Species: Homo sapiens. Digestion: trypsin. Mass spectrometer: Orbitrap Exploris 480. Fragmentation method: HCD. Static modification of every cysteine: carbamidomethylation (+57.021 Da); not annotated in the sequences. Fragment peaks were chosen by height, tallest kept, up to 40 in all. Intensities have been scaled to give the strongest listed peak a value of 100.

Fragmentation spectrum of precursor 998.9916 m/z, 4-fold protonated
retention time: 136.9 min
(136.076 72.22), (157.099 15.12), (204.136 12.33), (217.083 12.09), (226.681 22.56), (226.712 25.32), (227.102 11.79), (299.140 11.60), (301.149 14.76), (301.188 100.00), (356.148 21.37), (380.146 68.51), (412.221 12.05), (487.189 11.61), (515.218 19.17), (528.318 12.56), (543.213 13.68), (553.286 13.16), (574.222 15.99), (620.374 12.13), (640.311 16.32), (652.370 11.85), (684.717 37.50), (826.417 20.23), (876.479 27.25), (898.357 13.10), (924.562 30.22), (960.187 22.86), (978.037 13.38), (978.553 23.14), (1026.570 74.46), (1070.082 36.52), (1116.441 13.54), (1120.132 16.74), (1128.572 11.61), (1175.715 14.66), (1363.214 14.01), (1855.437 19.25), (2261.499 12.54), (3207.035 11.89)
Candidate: TDYYPEEMSPPLMNSVSPPQALLQENHPSVIVQPGK
P(correct): 90%
Modified residues: none
Elemental formula: C177H274N44O57S2
Calculated mass: 3991.9336 Da
Share of listed intensity explained: 67%
Bonds covered: 12 of 35
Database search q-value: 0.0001
Protein's organism: Homo sapiens
Peak assignments:
(136.076 72.22) "imm(Y)", (157.099 15.12) "n/a", (204.136 12.33) "y2+", (217.083 12.09) "b2+", (226.681 22.56) "n/a", (226.712 25.32) "n/a", (227.102 11.79) "int PE", (299.140 11.60) "n/a", (301.149 14.76) "n/a", (301.188 100.00) "y3+", (356.148 21.37) "int PEE", (380.146 68.51) "b3+", (412.221 12.05) "y4-NH3+", (487.189 11.61) "int PEEM", (515.218 19.17) "a4+", (528.318 12.56) "y5+", (543.213 13.68) "b4+", (553.286 13.16) "int PPLMN", (574.222 15.99) "int PEEMS", (620.374 12.13) "n/a", (640.311 16.32) "n/a", (652.370 11.85) "y18+++", (684.717 37.50) "y19+++", (826.417 20.23) "n/a", (876.479 27.25) "n/a", (898.357 13.10) "b7+", (924.562 30.22) "y9+", (960.187 22.86) "n/a", (978.037 13.38) "y18++", (978.553 23.14) "n/a", (1026.570 74.46) "y19++", (1070.082 36.52) "y20++", (1116.441 13.54) "b9+", (1120.132 16.74) "n/a", (1128.572 11.61) "n/a", (1175.715 14.66) "n/a", (1363.214 14.01) "n/a", (1855.437 19.25) "n/a", (2261.499 12.54) "n/a", (3207.035 11.89) "n/a"